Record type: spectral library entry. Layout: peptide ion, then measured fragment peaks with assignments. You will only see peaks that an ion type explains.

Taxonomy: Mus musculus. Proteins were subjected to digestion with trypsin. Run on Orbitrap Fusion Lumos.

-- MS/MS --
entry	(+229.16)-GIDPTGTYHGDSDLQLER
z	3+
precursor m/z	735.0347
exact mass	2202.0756
#Ion m/z  RelativeIntensity  ion
136.0760  33  immonium Y
158.0927  4  y(1)-NH3+
159.0768  1  internal-TG
167.0931  9  internal-HG-CO
171.1132  3  internal-PT-CO
175.1193  23  y(1)+
181.0976  3  internal-PT-H2O
195.0880  6  internal-HG
199.1081  1  internal-PT
215.1394  1  internal-LE-CO
230.1706  16  intact tag
242.1504  4  internal-LQ
243.1344  2  internal-LE
259.1974  2  a(1)+
273.1352  3  internal-YH-CO
287.1356  2  y(2)-NH3+
287.1923  10  b(1)+
301.1303  4  internal-YH
304.1624  3  y(2)+
310.1153  3  internal-HGD
318.0939  2  internal-DSD
357.1778  2  internal-DLQ
372.2817  9  a(2)+
375.1155  3  internal-GDSD
400.2200  3  y(3)-NH3+
400.2766  12  b(2)+
417.2465  3  y(3)+
444.2096  1  internal-SDLQ
515.3037  100  b(3)+
528.2783  2  y(4)-NH3+
545.3057  3  y(4)+
585.2819  6  y(10)++
612.3565  4  b(4)+
657.2994  1  internal-PTGTYH
658.3898  28  y(5)+
672.3239  2  b(11)++
685.4100  3  a(5)+
695.3945  1  b(5)-H2O+
713.4045  6  b(5)+
756.3971  2  y(6)-NH3+
770.4261  14  b(6)+
773.3560  5  b(13)++
773.4163  3  y(6)+
773.8577  5  b(13)++ M+1
843.4788  10  a(7)+
853.4633  10  b(7)-H2O+
860.4486  19  y(7)+
871.4735  13  b(7)+
975.4754  7  y(8)+
1006.5424  6  a(8)+
1014.4860  2  y(9)-H2O+
1015.4789  2  y(9)-NH3+
1016.5281  2  b(8)-H2O+
1032.4968  37  y(9)+
1034.5309  5  b(8)+
1169.5548  10  y(10)+
1332.6187  3  y(11)+
Match confidence: 0.99

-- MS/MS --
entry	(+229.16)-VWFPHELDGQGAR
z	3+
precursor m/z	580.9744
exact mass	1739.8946
#Ion m/z  RelativeIntensity  ion
120.0811  44  immonium F
158.0928  12  y(1)-NH3+
159.0920  20  immonium W
175.1193  24  y(1)+
186.0876  4  internal-GQ
201.1238  3  internal-LD-CO
207.1245  9  internal-PH-CO
229.1189  3  internal-LD
230.1707  65  intact tag
235.1194  19  internal-PH
239.1143  4  internal-HE-CO
249.0986  4  internal-HE-H2O
267.1093  6  internal-HE
286.1517  6  y(3)-NH3+
301.2444  16  a(1)+
303.1788  4  y(3)+
329.2393  43  b(1)+
364.1617  3  internal-PHE
448.7535  6  b(5)++
471.2318  4  y(5)-NH3+
487.3237  6  a(2)+
488.2584  60  y(5)+
491.7403  5  y(9)++
513.2745  4  b(6)++
515.3188  63  b(2)+
603.2856  15  y(6)+
634.3919  19  a(3)+
662.3875  100  b(3)+
716.3695  28  y(7)+
827.4024  6  y(8)-H2O+
845.4117  30  y(8)+
982.4704  12  y(9)+
1079.5228  8  y(10)+
Match confidence: 0.99